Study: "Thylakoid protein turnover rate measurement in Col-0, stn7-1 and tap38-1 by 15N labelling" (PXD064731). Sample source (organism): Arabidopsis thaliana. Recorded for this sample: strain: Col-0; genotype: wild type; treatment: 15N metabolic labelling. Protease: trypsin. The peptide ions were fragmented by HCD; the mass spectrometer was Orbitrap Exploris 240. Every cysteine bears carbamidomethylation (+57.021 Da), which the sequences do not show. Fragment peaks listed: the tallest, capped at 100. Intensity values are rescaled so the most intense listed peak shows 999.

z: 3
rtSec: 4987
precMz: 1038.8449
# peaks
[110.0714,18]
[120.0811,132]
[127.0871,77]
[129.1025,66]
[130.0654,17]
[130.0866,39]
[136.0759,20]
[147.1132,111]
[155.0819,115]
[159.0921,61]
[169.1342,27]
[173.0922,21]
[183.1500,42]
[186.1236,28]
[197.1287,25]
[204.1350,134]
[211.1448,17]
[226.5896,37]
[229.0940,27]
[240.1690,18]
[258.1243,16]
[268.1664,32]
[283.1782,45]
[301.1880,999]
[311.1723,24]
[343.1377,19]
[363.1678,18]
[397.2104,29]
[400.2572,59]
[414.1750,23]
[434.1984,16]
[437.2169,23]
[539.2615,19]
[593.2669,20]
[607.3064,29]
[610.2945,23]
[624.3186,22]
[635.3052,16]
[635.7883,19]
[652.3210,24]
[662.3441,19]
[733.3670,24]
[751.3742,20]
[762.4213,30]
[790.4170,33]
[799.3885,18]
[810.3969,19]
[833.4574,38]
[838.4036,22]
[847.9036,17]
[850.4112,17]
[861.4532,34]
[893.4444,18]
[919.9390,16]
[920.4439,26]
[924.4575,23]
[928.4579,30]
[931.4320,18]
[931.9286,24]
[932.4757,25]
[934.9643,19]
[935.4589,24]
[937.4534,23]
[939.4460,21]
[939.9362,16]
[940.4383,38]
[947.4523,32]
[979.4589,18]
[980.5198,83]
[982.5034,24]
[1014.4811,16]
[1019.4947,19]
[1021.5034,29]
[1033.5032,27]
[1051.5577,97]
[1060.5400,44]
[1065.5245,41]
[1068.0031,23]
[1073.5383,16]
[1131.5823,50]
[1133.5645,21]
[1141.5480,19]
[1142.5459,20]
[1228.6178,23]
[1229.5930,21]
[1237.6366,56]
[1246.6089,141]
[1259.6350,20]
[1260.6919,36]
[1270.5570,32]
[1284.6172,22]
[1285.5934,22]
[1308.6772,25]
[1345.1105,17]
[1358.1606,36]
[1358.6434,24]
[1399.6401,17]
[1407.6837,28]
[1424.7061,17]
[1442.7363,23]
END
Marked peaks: no ion series assigned
Possible peptides: unassigned
Observed mass: 3113.513 Da